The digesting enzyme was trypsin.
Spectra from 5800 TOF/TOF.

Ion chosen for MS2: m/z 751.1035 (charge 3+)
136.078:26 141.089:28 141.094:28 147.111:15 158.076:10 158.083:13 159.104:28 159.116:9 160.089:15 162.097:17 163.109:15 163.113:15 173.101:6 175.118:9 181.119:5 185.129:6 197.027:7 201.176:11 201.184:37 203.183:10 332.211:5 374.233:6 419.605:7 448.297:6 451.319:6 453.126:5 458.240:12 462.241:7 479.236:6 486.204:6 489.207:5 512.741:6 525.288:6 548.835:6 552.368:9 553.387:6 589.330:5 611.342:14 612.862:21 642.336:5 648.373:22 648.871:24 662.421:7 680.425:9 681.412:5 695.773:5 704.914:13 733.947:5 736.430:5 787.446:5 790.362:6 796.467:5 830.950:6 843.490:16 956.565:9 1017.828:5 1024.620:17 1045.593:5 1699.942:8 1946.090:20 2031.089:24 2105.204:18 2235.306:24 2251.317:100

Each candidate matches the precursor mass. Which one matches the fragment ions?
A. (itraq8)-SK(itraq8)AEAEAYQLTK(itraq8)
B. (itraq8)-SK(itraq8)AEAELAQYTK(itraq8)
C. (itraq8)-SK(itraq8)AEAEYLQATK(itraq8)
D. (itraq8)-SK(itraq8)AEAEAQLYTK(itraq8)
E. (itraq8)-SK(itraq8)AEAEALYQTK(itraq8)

Candidate E: (itraq8)-SK(itraq8)AEAEALYQTK(itraq8). b and y ions that find a matching peak: 8 for A, 8 for B, 6 for C, 8 for D and 11 for E.

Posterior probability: 99%
Matched peaks:
p: 2251.317
imm. Y: 136.078
b7^2 isotope: 648.871
b7^2: 648.373
b6^2: 612.862
b4: 1024.620
y4: 843.490
b8^2: 704.914
y2: 552.368
y5: 956.565
y3: 680.425
b10: 1699.942
y3-18: 662.421
y1: 451.319
b3^2: 448.297